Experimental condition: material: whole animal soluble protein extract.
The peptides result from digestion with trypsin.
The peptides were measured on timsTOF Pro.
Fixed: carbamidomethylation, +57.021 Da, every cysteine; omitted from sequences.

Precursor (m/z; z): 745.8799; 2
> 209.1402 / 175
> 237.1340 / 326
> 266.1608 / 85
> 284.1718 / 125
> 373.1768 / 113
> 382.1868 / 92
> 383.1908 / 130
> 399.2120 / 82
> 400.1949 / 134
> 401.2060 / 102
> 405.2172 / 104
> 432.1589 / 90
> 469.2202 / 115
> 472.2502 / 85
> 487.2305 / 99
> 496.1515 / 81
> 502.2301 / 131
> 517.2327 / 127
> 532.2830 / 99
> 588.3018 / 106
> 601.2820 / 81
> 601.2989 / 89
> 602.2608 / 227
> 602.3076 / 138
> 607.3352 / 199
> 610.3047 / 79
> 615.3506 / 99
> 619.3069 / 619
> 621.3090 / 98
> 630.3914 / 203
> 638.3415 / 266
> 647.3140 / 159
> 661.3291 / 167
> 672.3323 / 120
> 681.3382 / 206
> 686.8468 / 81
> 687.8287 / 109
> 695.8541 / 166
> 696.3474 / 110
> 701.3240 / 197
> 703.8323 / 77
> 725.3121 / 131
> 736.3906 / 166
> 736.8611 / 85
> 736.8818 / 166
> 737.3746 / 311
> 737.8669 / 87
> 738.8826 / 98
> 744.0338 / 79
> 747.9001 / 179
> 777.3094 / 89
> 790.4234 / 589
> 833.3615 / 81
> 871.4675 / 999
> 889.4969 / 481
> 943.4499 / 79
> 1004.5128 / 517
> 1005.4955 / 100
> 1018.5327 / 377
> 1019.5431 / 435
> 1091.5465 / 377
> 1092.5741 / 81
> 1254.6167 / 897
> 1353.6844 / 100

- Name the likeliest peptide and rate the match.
  1. HVYSDVCGVSIVR | near certain

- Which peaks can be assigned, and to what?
  209.1402 → a2+
237.1340 → b2+
382.1868 → b3-H2O+
400.1949 → b3+
469.2202 → b4-H2O+
487.2305 → b4+
602.2608 → b5+
619.3069 → y11-NH3++
630.3914 → y6+
701.3240 → b6+
736.8611 → prec-H2O++
790.4234 → y7+
871.4675 → y8-H2O+
889.4969 → y8+
1004.5128 → y9+
1091.5465 → y10+
1254.6167 → y11+
1353.6844 → y12+

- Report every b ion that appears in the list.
  b2, b3, b4, b5 and b6.